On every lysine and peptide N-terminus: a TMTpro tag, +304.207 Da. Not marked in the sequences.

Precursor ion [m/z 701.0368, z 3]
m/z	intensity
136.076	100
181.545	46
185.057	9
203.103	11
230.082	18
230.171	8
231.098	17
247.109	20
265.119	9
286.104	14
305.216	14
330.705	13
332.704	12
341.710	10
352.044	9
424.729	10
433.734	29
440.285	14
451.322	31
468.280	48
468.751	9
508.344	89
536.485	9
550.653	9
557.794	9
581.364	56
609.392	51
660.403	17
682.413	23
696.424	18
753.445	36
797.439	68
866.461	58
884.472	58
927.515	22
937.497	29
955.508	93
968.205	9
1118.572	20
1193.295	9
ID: YLTDSAYTEGSTGK
How sure: 99%
Modified residues: only the fixed ones
Formula: C80[13C]14H147N17[15N]4O32
Calculated mass: 2100.0872 Da
Precursor mass error: +0.6 ppm
Protein match: Transient receptor potential cation channel subfamily V member 2 (Trpv2, Q9WTR1)
Protein positions: 100-113
Measured neutral mass: 2100.089 Da
Annotated peaks: 136.076: imm Y, 203.103: internal-TE-CO, 231.098: internal-TE, 247.109: internal-YT-H2O, 265.119: internal-YT, 305.216: whole tag, 440.285: a1, 451.322: y1, 468.280: b1, 508.344: y2, 581.364: b2, 609.392: y3, 682.413: b3, 696.424: y4, 753.445: y5, 797.439: b4, 866.461: b5-H2O, 884.472: b5, 927.515: a6, 937.497: b6-H2O, 955.508: b6, 1118.572: b7

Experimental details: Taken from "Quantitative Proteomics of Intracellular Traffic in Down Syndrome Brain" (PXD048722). The sample is from Mus musculus. Experimental condition: strain: Ts65Dn x B6C3F1 offspring; material: cerebral cortex synaptic fraction; extract: Triton-insoluble synaptic fraction. Proteins were proteolysed with trypsin. Spectra from Orbitrap Fusion.